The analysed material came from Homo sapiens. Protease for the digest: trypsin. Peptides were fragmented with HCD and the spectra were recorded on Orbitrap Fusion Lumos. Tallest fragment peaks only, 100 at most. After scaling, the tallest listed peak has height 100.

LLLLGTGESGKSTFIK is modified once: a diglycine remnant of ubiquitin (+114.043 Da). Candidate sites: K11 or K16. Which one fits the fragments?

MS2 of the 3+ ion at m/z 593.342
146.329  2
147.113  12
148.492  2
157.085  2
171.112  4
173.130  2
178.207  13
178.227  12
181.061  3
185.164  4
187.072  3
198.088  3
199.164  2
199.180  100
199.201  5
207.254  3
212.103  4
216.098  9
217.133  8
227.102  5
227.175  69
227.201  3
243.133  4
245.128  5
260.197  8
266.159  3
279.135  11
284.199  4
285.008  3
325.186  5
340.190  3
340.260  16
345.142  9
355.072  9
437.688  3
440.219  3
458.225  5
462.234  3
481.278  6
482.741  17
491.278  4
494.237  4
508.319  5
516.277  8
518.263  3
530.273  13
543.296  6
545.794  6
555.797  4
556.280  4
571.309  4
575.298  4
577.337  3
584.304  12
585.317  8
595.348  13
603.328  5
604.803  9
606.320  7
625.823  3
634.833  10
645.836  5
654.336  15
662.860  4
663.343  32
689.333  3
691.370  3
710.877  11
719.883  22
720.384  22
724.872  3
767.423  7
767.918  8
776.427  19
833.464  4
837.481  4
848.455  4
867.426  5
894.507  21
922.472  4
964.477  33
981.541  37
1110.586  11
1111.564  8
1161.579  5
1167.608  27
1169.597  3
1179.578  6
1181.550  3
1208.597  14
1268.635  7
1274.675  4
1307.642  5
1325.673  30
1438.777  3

Modification site K11, peptide LLLLGTGESGK[+114.0429]STFIK. Putting the modification on K11 matches y1 at 147.113, y2 at 260.197 and y5 at 595.348; putting it on K16 does not.

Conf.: near certain
Marked peaks: 147.113 -> y1 +K, 260.197 -> y2 +I, 508.319 -> y4 +TF, 595.348 -> y5 +S, 837.481 -> y6 +K[+114.0429], 894.507 -> y7 +G, 981.541 -> y8 +S, 491.278 -> y8²⁺, 1110.586 -> y9 +E, 555.797 -> y9²⁺, 1167.608 -> y10 +G, 584.304 -> y10²⁺, 1268.635 -> y11 +T, 634.833 -> y11²⁺, 1325.673 -> y12 +G, 663.343 -> y12²⁺, 1438.777 -> y13 +L, 719.883 -> y13²⁺, 776.427 -> y14²⁺ +L, 227.175 -> b2 +LL, 340.260 -> b3 +L, 577.337 -> y5-H2O, 575.298 -> y10-H2O²⁺, 625.823 -> y11-H2O²⁺, 1307.642 -> y12-H2O, 654.336 -> y12-H2O²⁺, 710.877 -> y13-H2O²⁺, 767.423 -> y14-H2O²⁺, 767.918 -> y14-NH3²⁺, 199.180 -> a2, 171.112 -> int. LG, 187.072 -> int. GE, 198.088 -> int. GTG-H2O, 216.098 -> int. GTG, 284.199 -> int. LLG, 345.142 -> int. GTGE, 720.384 -> y13²⁺ 13C